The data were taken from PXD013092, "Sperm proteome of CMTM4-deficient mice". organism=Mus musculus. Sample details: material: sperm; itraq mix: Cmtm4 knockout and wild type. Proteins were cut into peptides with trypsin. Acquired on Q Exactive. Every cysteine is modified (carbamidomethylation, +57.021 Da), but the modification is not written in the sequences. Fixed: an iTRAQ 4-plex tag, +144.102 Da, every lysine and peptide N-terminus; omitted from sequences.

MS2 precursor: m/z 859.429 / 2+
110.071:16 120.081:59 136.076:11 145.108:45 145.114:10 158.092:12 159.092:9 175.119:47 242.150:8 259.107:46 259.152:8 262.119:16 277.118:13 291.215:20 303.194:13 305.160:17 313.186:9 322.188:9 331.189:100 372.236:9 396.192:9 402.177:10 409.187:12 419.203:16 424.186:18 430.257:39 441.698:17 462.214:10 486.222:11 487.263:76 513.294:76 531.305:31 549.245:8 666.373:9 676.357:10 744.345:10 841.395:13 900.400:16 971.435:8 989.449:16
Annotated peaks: 487.263 b3 | 145.108 tag ion | 900.400 b7-18 | 989.449 b8 | 744.345 b5 | 313.186 y3-18 | 372.236 b2 | 259.152 b1 | 971.435 b8-18
Peptide candidates:
- NLDPCSSAVDALQAL | 75%
Observed mass: 1716.843 Da